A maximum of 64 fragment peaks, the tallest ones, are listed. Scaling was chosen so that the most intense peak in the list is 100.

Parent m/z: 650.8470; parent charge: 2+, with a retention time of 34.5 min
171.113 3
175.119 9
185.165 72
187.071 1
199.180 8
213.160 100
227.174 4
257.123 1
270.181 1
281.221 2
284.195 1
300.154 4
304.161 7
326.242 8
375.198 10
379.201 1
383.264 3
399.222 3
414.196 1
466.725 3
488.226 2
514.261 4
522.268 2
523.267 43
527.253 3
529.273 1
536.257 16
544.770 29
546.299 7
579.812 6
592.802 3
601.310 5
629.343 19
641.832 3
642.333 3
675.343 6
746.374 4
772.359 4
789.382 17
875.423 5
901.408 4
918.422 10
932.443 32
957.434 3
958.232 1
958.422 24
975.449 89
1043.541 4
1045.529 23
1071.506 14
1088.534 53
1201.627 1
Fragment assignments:
y1 +R: 175.119
y2 +E: 304.161
y3 +A: 375.198
y4 +K(carb): 546.299
y5 +E: 675.343
y6 +N: 789.382
y7 +E: 918.422
y8 +G: 975.449
y8^2: 488.226
y9 +I: 1088.534
y9^2: 544.770
y10 +L: 1201.627
y10^2: 601.310
b2 +VL: 213.160
b3 +I: 326.242
b4 +G: 383.264
y4-NH3: 529.273
y6-NH3: 772.359
y7-NH3: 901.408
y8-H2O: 957.434
y8-NH3: 958.422
y9-NH3: 1071.506
y9-NH3^2: 536.257
y10-NH3^2: 592.802
a2: 185.165
p-H2O^2: 641.832
p-NH3^2: 642.333
internal IG: 171.113
internal GE: 187.071
internal LI-CO: 199.180
internal LI: 227.174
internal LIG: 284.195
internal IGE: 300.154
internal IGEN: 414.196
Possible identities: {"VLIGENEK(carb)AER": "90%"}
PTMs: carbamylation on K8; Chemical formula: C54H93N17O20; Mass error: +0.9 ppm; Explained intensity: 77%; Bond coverage: 10 of 10; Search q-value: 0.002; Source protein: Double-stranded RNA-specific adenosine deaminase (ADAR, P55265); Species: Homo sapiens; Measured neutral mass: 1299.679 Da; Order taken from the database: none

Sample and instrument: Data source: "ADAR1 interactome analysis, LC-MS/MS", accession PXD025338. The origin of the sample is Homo sapiens. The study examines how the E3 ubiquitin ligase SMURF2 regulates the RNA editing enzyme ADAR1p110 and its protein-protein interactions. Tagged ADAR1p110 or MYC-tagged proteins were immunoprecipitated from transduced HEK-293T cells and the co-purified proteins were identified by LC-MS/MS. Experimental condition: strain: HEK-293T; material: cells. Digestion enzyme: trypsin. Precursors were fragmented using HCD; instrument: Q Exactive.